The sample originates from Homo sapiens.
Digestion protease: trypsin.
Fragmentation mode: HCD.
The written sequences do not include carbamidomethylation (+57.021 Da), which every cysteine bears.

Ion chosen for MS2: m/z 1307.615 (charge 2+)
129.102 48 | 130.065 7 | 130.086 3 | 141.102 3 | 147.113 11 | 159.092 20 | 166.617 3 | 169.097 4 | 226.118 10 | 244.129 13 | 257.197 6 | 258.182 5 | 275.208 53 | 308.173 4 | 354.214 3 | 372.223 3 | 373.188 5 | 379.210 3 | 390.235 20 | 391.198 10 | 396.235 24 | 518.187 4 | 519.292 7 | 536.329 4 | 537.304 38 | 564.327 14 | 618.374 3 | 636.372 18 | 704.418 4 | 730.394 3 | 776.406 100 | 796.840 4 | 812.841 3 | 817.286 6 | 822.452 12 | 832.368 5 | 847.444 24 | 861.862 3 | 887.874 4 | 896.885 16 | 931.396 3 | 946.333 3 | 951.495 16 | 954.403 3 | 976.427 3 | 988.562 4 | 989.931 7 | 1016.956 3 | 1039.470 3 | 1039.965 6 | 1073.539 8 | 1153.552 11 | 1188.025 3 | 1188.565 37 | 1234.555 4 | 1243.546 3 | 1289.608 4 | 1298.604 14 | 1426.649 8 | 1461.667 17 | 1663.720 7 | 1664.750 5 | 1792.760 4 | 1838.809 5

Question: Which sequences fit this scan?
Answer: APARPAPDAPEDTGDSDEWVFDKK (prob. 99%)

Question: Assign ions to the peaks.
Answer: {"129.102": "y1-H2O", "130.086": "y1-NH3", "141.102": "a2", "147.113": "y1", "159.092": "imm. W", "169.097": "b2", "244.129": "internal DK", "257.197": "y2-H2O", "258.182": "y2-NH3", "275.208": "y2", "372.223": "y3-H2O", "379.210": "b4-NH3", "390.235": "y3", "391.198": "internal FDK", "396.235": "b4", "518.187": "internal SDEW", "519.292": "y4-H2O", "536.329": "a6", "537.304": "y4", "564.327": "b6", "636.372": "y5", "776.406": "b8", "822.452": "y6", "832.368": "b17++", "847.444": "b9", "887.874": "b18-H2O++", "896.885": "b18++", "951.495": "y7", "989.931": "b19++", "1073.539": "b11", "1153.552": "y9", "1188.565": "b12", "1234.555": "b23++", "1289.608": "b13", "1298.604": "parent-H2O++", "1426.649": "y12", "1461.667": "b15", "1663.720": "b17", "1792.760": "b18", "1838.809": "y16"}